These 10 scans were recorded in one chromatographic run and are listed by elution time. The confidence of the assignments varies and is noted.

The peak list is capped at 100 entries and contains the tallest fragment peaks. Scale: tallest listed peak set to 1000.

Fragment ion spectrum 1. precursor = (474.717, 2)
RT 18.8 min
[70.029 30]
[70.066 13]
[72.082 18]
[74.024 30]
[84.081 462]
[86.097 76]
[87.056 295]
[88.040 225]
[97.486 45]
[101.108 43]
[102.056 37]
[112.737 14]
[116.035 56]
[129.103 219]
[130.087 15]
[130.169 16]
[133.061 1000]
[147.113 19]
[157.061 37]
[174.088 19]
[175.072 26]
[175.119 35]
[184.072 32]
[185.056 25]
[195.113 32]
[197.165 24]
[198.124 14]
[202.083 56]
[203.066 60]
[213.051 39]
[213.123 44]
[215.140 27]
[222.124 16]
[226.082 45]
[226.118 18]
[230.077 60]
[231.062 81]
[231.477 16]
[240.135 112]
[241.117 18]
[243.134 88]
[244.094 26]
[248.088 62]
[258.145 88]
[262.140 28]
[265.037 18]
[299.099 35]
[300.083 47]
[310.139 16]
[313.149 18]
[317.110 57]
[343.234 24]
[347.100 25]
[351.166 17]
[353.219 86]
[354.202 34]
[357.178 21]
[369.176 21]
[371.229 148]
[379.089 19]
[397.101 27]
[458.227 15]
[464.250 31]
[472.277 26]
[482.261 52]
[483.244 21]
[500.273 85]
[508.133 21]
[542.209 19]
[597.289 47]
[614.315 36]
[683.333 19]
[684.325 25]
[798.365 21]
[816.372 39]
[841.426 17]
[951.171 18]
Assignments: 84.081 = imm. K-NH3, 86.097 = imm. L/I, 87.056 = imm. N, 88.040 = imm. D, 101.108 = a1, 102.056 = imm. E, 116.035 = y1-NH3, 133.061 = y1, 174.088 = internal NS-CO, 175.072 = internal SD-CO, 184.072 = internal NS-H2O, 185.056 = internal SD-H2O, 202.083 = internal NS, 203.066 = internal SD, 215.140 = internal EL-CO, 226.082 = internal EN-H2O, 230.077 = y2-H2O, 231.062 = y2-NH3, 240.135 = b2-H2O, 241.117 = b2-NH3, 243.134 = internal EL, 244.094 = internal EN, 248.088 = y2, 258.145 = b2, 317.110 = y3-H2O, 343.234 = a3, 353.219 = b3-H2O, 354.202 = b3-NH3, 357.178 = internal LEN, 371.229 = b3, 472.277 = a4, 482.261 = b4-H2O, 483.244 = b4-NH3, 500.273 = b4, 597.289 = b5-NH3, 614.315 = b5, 683.333 = b6-H2O, 684.325 = b6-NH3, 798.365 = b7-H2O, 816.372 = b7
Candidate sequences:
#1 KELENSDN (95%)
Elemental formula: C37H61N11O18 | Matched intensity: 78%

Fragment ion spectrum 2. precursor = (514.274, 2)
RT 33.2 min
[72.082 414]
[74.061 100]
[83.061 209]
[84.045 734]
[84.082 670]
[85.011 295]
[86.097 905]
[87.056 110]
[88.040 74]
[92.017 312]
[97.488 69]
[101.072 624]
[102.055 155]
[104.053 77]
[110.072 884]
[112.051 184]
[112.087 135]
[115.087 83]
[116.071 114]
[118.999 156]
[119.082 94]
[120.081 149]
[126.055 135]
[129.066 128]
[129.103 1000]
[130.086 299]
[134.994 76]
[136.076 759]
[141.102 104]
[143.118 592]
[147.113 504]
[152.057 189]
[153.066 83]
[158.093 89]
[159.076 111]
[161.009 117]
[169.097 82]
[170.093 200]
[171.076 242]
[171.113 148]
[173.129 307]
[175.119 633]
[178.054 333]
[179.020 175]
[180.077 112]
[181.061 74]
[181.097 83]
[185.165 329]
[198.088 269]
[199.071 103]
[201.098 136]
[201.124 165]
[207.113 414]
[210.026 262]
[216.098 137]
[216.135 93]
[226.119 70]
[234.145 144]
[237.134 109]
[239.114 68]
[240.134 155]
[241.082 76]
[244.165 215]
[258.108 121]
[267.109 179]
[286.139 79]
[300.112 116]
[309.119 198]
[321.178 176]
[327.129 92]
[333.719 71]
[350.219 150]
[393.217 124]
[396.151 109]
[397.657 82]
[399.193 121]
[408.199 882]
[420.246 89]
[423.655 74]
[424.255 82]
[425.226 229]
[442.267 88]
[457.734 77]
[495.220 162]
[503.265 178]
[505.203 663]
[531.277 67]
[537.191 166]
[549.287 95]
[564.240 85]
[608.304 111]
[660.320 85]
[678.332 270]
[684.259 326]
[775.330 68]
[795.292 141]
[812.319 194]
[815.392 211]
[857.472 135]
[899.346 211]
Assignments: 72.082 = imm. V, 84.045 = imm. E-H2O, 84.082 = imm. K-NH3, 86.097 = imm. L/I, 102.055 = imm. E, 110.072 = imm. H, 129.103 = y1-H2O, 130.086 = y1-NH3, 147.113 = y1, 185.165 = a2, 216.135 = y2-H2O, 234.145 = y2, 240.134 = b4++, 321.178 = y3, 350.219 = b3, 396.151 = internal HEE, 399.193 = y7-H2O++, 408.199 = y7++, 420.246 = y4, 457.734 = y8++, 495.220 = internal VHEE, 531.277 = y5-H2O, 549.287 = y5, 608.304 = b5, 660.320 = y6-H2O, 678.332 = y6, 815.392 = y7
Candidate sequences:
#1 LVHEEVSSK (99%)
Elemental formula: C44H74N12O16 | Matched intensity: 40%

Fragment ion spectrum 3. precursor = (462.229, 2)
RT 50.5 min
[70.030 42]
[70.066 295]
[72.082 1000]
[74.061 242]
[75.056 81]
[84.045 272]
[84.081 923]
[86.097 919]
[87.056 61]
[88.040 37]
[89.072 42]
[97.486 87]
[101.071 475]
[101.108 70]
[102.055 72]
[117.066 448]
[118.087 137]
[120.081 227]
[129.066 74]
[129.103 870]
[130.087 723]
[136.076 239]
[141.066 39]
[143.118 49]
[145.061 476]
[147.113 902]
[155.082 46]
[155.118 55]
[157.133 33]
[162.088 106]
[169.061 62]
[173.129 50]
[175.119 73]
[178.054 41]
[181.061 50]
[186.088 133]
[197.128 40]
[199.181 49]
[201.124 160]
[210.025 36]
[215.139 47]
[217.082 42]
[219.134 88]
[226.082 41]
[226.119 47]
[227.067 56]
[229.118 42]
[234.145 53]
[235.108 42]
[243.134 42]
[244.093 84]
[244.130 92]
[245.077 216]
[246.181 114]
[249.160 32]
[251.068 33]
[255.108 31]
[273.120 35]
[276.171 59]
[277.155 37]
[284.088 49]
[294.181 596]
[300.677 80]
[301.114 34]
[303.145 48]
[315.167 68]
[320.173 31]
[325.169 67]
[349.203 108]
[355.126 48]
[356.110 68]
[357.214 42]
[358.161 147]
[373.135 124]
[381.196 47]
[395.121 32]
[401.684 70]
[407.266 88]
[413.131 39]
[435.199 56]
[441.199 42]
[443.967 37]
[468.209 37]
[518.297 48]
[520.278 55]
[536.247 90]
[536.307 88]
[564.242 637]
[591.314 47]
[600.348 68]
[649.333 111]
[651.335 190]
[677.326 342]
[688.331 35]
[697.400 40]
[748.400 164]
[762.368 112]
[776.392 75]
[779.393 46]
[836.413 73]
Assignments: 84.045 = imm. E-H2O, 84.081 = imm. K-NH3, 86.097 = imm. L/I, 88.040 = imm. D, 101.071 = imm. Q, 101.108 = imm. K, 102.055 = imm. E, 117.066 = a2, 120.081 = imm. F, 129.103 = y1-H2O, 130.087 = y1-NH3, 145.061 = b2, 147.113 = y1, 255.108 = b3-H2O, 273.120 = b3, 276.171 = y2-H2O, 277.155 = y2-NH3, 294.181 = y2, 355.126 = internal QED-H2O, 358.161 = internal EDI, 373.135 = internal QED, 381.196 = y6-H2O++, 407.266 = y3, 651.335 = y5, 762.368 = y6-NH3, 779.393 = y6, 836.413 = y7
Candidate sequences:
#1 SGQEDIFK (80%)
#2 SGQDEIFK (5%)

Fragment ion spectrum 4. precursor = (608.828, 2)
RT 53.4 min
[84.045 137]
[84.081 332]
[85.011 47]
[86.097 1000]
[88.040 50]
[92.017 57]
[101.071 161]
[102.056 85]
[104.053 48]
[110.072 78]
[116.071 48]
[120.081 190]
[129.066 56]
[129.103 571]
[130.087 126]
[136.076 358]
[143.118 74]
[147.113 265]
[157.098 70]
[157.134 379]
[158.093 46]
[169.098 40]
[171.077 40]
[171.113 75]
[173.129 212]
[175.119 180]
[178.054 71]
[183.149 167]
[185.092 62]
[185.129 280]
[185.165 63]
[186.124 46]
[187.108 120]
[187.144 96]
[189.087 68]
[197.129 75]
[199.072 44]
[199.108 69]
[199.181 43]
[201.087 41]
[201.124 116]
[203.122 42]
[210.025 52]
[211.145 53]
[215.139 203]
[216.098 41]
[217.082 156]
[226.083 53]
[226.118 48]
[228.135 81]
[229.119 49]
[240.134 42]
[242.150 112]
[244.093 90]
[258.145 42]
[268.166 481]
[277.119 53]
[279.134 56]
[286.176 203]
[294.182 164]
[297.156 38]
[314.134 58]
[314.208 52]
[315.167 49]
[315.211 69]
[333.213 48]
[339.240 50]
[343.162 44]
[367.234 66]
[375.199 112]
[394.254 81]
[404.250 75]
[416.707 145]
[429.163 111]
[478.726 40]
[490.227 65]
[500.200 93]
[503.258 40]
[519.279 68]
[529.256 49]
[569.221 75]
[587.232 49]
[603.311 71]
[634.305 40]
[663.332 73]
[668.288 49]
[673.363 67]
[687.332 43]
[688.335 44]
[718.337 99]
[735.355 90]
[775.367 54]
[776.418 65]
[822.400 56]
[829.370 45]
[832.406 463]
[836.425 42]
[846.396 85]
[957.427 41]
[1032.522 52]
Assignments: 84.081 = imm. K-NH3, 86.097 = imm. L/I, 88.040 = imm. D, 129.103 = y1-H2O, 130.087 = y1-NH3, 147.113 = y1, 157.134 = a2, 185.129 = b2, 240.134 = internal ASV-H2O, 258.145 = internal ASV, 268.166 = b3-H2O, 286.176 = b3, 314.134 = internal PTD, 314.208 = internal ITV, 333.213 = y3, 367.234 = b4-H2O, 404.250 = y4, 416.707 = y8++, 429.163 = internal PTDD, 500.200 = internal PTDDA, 519.279 = y5, 587.232 = internal PTDDAS, 634.305 = y6, 735.355 = y7, 832.406 = y8, 1032.522 = y10
Candidate sequences:
#1 AITVPTDDASVK (99%)
Elemental formula: C52H89N13O20 | Matched intensity: 47%

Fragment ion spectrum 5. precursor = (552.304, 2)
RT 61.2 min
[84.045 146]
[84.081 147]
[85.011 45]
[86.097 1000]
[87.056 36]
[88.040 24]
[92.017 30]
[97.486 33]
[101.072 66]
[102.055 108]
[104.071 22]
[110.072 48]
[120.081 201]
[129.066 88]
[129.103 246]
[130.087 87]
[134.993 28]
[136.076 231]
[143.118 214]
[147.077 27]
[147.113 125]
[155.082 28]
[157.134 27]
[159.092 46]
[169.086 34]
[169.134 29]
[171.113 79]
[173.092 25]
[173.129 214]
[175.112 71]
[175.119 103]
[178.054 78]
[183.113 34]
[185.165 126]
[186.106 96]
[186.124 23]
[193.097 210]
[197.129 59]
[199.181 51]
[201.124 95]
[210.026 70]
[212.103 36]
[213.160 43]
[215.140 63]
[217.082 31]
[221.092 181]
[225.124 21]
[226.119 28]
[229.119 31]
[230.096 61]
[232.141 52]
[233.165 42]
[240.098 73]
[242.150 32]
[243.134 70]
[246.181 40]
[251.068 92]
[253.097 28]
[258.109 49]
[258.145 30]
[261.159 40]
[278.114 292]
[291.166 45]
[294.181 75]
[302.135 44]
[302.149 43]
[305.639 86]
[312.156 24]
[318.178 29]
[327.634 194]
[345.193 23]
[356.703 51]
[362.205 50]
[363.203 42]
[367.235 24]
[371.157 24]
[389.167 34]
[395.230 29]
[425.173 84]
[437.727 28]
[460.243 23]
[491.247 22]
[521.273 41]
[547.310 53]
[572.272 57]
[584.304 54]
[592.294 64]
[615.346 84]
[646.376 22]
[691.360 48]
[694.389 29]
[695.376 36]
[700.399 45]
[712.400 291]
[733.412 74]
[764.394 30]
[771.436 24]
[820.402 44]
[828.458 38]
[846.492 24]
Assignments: 84.045 = imm. E-H2O, 84.081 = imm. K-NH3, 86.097 = imm. L/I, 102.055 = imm. E, 129.103 = y1-H2O, 130.087 = y1-NH3, 143.118 = a2, 147.113 = y1, 171.113 = b2, 186.124 = y2-H2O, 291.166 = y3, 302.135 = internal TEA, 362.205 = y4, 389.167 = internal TEAS, 395.230 = b4-H2O, 491.247 = y5, 592.294 = y6, 691.360 = y7, 820.402 = y8
Candidate sequences:
#1 GLLEVTEASGK (98%)
Elemental formula: C47H82N12O18 | Matched intensity: 33%

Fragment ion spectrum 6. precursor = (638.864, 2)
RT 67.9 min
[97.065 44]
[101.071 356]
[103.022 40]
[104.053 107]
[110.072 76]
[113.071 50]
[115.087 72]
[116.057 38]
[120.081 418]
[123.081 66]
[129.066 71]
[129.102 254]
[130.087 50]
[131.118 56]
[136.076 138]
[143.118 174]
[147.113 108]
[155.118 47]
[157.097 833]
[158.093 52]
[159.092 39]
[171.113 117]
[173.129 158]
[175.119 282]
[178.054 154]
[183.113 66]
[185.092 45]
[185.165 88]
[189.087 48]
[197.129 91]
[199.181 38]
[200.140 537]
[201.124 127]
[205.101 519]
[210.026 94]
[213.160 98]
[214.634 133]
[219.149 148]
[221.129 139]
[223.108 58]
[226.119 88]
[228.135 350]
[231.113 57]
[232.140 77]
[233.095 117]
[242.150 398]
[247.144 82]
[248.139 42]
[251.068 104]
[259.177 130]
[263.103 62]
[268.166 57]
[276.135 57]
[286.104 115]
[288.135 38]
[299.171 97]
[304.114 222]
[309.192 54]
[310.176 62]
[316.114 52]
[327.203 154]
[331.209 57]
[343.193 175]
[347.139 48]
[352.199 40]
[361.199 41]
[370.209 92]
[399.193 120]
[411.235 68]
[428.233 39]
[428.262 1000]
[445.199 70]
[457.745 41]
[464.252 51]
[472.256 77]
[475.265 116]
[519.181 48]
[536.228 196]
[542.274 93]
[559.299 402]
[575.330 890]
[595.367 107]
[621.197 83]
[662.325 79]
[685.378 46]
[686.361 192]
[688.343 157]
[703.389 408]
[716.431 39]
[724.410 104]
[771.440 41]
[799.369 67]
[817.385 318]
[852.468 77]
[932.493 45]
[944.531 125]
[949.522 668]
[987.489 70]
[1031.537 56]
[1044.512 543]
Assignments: -
Candidate sequences: no peptide assigned

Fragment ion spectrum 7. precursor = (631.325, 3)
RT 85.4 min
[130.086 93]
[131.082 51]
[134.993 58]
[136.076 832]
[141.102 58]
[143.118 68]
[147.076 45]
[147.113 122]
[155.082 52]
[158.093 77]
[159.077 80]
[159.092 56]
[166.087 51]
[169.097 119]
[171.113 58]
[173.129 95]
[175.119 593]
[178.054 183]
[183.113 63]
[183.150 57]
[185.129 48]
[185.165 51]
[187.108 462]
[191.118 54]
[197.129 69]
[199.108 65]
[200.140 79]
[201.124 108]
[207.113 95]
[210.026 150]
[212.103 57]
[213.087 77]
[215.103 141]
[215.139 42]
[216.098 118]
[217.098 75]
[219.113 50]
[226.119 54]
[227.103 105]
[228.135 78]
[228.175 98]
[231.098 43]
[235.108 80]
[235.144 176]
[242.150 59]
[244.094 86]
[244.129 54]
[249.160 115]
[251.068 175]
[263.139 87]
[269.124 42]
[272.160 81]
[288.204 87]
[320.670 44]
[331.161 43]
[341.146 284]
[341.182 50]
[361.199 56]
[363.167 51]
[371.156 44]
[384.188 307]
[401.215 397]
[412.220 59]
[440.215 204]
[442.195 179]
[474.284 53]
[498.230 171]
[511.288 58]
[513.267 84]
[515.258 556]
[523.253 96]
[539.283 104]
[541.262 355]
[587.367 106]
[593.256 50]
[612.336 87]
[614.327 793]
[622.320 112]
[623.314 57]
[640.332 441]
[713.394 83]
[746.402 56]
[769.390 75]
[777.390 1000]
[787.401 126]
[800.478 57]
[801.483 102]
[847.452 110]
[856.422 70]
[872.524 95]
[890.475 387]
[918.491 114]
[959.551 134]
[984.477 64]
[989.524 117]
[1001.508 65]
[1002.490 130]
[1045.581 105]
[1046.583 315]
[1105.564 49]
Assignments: 136.076 = imm. Y, 158.093 = y1-NH3, 171.113 = a2, 175.119 = y1, 199.108 = b2, 200.140 = internal QV-CO, 207.113 = internal FS-CO, 212.103 = internal NP, 213.087 = internal PD, 216.098 = internal SQ, 217.098 = internal FS-H2O, 227.103 = internal PE, 228.135 = internal QV, 235.108 = internal FS, 235.144 = internal YV-CO, 242.150 = internal QL, 244.094 = internal DQ, 263.139 = internal YV, 341.146 = internal PDQ, 363.167 = internal FSQ, 384.188 = y3-NH3, 401.215 = y3, 440.215 = internal PDQV, 442.195 = b4, 498.230 = y4-NH3, 513.267 = a5, 515.258 = y4, 523.253 = b5-H2O, 539.283 = internal PDQVV, 541.262 = b5, 612.336 = a6, 614.327 = y5, 622.320 = b6-H2O, 640.332 = b6, 769.390 = b7-H2O, 777.390 = y6, 787.401 = b7, 856.422 = b8-H2O, 890.475 = y7, 984.477 = b9-H2O, 1001.508 = y8-NH3, 1002.490 = b9, 1105.564 = y9
Candidate sequences:
#1 TPDQVVFSQLYVNPER (99%)
Elemental formula: C85H130N22O27 | Matched intensity: 64%

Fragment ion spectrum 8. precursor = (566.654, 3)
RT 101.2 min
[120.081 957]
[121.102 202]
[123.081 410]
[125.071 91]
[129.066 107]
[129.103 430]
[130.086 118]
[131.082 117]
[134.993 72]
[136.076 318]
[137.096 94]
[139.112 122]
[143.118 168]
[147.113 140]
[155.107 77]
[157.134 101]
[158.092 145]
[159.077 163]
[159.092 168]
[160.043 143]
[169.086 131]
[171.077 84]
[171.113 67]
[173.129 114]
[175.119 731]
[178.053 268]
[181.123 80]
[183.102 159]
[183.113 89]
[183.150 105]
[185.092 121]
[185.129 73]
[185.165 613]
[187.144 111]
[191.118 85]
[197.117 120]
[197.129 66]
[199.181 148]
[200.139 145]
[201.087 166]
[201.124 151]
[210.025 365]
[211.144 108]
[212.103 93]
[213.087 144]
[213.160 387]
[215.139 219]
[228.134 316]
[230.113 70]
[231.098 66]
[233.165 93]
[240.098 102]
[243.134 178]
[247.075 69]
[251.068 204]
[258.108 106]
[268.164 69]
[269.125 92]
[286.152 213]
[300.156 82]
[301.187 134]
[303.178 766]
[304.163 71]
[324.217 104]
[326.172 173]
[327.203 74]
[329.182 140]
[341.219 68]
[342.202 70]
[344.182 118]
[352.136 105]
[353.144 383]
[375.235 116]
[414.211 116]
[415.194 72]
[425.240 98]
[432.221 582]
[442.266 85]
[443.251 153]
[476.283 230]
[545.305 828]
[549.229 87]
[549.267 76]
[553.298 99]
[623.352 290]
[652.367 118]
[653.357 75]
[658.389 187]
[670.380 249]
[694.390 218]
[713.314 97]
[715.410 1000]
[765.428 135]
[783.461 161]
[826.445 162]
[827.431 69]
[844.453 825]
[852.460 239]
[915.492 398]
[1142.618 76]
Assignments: 143.118 = internal GL-CO, 157.134 = internal LA-CO, 158.092 = y1-NH3, 171.113 = internal GL, 175.119 = y1, 185.129 = internal LA, 185.165 = a2, 187.144 = internal TI-CO, 197.129 = internal TI-H2O, 200.139 = internal IN-CO, 201.087 = internal AE, 213.087 = internal ET-H2O, 213.160 = b2, 215.139 = internal TI, 228.134 = internal IN, 230.113 = internal EQ-CO, 231.098 = internal ET, 240.098 = internal EQ-H2O, 243.134 = internal LE, 258.108 = internal EQ, 286.152 = y2-NH3, 300.156 = internal EGL, 303.178 = y2, 326.172 = internal LET-H2O, 329.182 = internal TIN, 341.219 = internal INL, 342.202 = b3, 344.182 = internal LET, 414.211 = y3-H2O, 415.194 = y3-NH3, 425.240 = b4-H2O, 432.221 = y3, 442.266 = internal TINL, 443.251 = b4, 545.305 = y4, 652.367 = b6-H2O, 653.357 = b6-NH3, 658.389 = y5, 670.380 = b6, 715.410 = y6, 783.461 = b7, 826.445 = y7-H2O, 827.431 = y7-NH3, 844.453 = y7, 915.492 = y8, 1142.618 = y10
Candidate sequences:
#1 VLETINLAEGLIEQR (99%)
Elemental formula: C74H128N20O25 | Matched intensity: 55%

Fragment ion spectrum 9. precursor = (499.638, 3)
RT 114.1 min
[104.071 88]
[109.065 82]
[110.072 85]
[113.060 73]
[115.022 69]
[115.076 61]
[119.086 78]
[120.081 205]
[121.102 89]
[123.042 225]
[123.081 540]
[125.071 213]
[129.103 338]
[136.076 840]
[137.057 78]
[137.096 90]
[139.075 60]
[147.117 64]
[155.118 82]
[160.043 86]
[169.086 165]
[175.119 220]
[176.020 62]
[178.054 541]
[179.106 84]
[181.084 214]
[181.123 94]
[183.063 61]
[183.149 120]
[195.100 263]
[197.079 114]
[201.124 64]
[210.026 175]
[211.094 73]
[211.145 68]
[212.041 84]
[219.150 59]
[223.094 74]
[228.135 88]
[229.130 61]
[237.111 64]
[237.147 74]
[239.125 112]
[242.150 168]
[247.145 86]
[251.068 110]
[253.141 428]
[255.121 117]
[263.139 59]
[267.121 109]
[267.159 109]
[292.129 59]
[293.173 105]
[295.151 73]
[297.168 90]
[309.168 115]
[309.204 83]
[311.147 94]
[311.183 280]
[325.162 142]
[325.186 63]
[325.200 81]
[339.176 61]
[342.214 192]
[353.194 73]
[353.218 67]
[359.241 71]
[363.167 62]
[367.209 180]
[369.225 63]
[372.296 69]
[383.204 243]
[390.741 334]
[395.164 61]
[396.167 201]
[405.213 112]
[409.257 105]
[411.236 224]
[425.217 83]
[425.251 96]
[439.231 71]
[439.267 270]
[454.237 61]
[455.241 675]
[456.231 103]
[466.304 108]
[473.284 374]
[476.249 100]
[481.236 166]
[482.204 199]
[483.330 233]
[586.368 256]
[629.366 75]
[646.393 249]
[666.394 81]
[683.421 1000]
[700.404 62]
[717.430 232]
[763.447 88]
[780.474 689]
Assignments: -
Candidate sequences: unidentified

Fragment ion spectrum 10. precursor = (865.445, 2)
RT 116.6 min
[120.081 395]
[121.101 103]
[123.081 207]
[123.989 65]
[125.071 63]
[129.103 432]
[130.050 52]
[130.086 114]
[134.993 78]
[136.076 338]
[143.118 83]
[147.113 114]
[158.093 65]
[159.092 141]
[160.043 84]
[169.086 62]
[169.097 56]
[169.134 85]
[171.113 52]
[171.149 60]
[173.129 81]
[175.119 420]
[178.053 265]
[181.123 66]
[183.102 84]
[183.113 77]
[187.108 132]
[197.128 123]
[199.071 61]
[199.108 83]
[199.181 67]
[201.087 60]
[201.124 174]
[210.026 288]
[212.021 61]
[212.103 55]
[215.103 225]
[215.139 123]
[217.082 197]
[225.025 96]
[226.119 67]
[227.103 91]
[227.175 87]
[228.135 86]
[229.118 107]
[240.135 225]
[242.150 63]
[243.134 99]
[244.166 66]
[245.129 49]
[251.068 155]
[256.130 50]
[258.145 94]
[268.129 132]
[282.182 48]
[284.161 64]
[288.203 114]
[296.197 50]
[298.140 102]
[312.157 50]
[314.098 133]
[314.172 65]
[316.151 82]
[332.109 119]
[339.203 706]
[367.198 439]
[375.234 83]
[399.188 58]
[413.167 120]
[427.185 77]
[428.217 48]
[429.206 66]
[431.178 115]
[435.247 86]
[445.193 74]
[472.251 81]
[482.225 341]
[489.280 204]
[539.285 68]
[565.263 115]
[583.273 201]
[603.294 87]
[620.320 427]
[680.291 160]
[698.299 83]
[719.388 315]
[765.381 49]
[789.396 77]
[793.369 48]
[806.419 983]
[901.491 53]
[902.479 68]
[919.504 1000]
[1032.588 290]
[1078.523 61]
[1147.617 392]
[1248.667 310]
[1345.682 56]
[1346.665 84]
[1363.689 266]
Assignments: 158.093 = y1-NH3, 169.097 = internal SV-H2O, 173.129 = internal LS-CO, 175.119 = y1, 183.113 = internal LS-H2O, 187.108 = internal SV, 199.071 = internal DT-H2O, 199.181 = internal IL-CO, 201.124 = internal LS, 215.103 = internal VD, 217.082 = internal DT, 227.175 = internal IL, 229.118 = internal DI, 240.135 = a3, 268.129 = b3, 288.203 = y2, 298.140 = internal VDT-H2O, 314.098 = internal DTD-H2O, 314.172 = internal VVD, 316.151 = internal VDT, 332.109 = internal DTD, 339.203 = a4, 367.198 = b4, 375.234 = y3, 431.178 = internal VDTD, 445.193 = internal DTDI, 472.251 = y4-NH3, 482.225 = b5, 489.280 = y4, 565.263 = b6-H2O, 583.273 = b6, 603.294 = y5-NH3, 620.320 = y5, 680.291 = b7-H2O, 698.299 = b7, 719.388 = y6, 789.396 = y7-NH3, 793.369 = b8-H2O, 806.419 = y7, 901.491 = y8-H2O, 902.479 = y8-NH3, 919.504 = y8, 1032.588 = y9, 1147.617 = y10, 1248.667 = y11, 1345.682 = y12-H2O, 1346.665 = y12-NH3, 1363.689 = y12
Candidate sequences:
#1 (pyro)-QGVVDTDILSVMNSIR (99%)
Elemental formula: C73H124N20O26S | Matched intensity: 64%

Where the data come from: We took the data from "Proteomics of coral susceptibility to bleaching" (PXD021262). Recorded for this sample: organism: Montipora capitata; material: coral tissue and skeletal matrix. Digestion protease: trypsin. Instrument: Q Exactive (fragmentation by HCD).